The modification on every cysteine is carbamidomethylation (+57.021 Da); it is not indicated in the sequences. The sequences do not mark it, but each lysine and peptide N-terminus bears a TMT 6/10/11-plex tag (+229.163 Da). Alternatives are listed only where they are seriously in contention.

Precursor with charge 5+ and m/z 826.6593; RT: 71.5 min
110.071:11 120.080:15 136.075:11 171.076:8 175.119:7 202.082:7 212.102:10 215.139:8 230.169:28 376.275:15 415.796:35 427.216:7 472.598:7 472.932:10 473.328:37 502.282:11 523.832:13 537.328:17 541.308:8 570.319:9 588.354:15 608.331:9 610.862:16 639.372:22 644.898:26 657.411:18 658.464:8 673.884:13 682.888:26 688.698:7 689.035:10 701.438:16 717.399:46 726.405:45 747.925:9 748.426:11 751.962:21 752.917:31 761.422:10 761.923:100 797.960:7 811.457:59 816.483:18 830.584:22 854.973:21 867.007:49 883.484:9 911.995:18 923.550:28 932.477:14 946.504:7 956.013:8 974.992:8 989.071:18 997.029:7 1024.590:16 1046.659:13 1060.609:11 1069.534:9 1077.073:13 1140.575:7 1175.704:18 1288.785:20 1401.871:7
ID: KAPGFGGFGSSAVSGGSTAAMITETIIETDKPK (confident, 98%)
Mods: only the fixed ones | Theoretical neutral mass: 4128.2588 Da | Cleavages seen: 24 of 32 | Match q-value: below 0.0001 | Protein: Coatomer subunit delta (Arcn1, Q5XJY5) | Protein positions: 179-211 | Measured neutral mass: 4128.260 Da
Assigned peaks:
120.080	immonium F
202.082	int. SGG
215.139	int. IT
230.169	whole tag
376.275	y1
415.796	y3(2+)
473.328	y2
523.832	y5(2+)
537.328	b7(2+)
588.354	y6(2+)
610.862	b8(2+)
639.372	b9(2+)
644.898	y7(2+)
658.464	b2
673.884	b10-H2O(2+)
682.888	b10(2+)
701.438	y8(2+)
717.399	b11-H2O(2+)
726.405	b11(2+)
751.962	y9(2+)
752.917	b12-H2O(2+)
761.923	b12(2+)
811.457	b13(2+)
816.483	y10(2+)
830.584	y3
854.973	b14(2+)
867.007	y11(2+)
883.484	b15(2+)
911.995	b16(2+)
923.550	y12(2+)
946.504	b17-H2O(2+)
989.071	y13(2+)
997.029	b18-H2O(2+)
1024.590	y14(2+)
1046.659	y5
1077.073	b20(2+)
1175.704	y6
1288.785	y7
1401.871	y8

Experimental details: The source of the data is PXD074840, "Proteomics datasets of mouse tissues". The sample was sourced from Mus musculus. The sample: strain: C57BL/6N; sex: male and female mixed in TMT set. The protein sample was treated with trypsin for digestion. Acquisition: HCD on Orbitrap Exploris 240.